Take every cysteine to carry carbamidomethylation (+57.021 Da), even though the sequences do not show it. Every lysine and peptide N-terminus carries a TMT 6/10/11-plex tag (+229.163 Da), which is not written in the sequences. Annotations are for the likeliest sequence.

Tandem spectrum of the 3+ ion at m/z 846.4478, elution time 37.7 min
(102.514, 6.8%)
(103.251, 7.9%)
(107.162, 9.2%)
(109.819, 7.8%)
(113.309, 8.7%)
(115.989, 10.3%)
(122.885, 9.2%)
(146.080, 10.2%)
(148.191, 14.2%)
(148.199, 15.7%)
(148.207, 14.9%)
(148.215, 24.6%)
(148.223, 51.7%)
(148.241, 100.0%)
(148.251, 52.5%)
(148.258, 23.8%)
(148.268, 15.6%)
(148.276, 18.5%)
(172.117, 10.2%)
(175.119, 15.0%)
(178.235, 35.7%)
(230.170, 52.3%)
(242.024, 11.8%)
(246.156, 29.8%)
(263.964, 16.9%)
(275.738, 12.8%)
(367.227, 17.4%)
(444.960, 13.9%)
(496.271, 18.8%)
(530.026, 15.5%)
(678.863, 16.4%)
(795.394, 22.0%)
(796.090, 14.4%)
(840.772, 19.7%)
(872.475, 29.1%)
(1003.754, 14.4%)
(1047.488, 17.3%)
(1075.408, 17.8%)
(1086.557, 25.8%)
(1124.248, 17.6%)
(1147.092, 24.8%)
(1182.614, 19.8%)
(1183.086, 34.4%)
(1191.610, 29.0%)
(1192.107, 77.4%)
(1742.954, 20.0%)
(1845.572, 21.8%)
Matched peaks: y1 = 175.119 | y2 = 246.156 | y9 = 1047.488 | y13 = 1742.954 | b1 = 367.227 | b2 = 496.271 | b5 = 795.394 | precursor-NH3+++ = 840.772 | tag ion = 230.170
Proposed peptides:
* HEANNPQLKEGLQNMEAR | probable
Modifications: only the fixed ones
Monoisotopic mass: 2536.3222 Da
Error: -0.2 ppm
Matched intensity: 20%
Bonds covered: 6 of 17
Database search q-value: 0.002
From protein: Stress-induced-phosphoprotein 1 (STIP1, A0ABI8AM07)
Residues: 101-118
Species: Felis catus
Order taken from the database: A3-N5, P6-K9, E10-E16

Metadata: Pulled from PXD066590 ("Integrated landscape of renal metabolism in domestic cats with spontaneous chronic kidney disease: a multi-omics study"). Species sampled: Felis catus. Sample details: material: kidney cortex. Protease for the digest: trypsin. Data acquired on Orbitrap Fusion Lumos.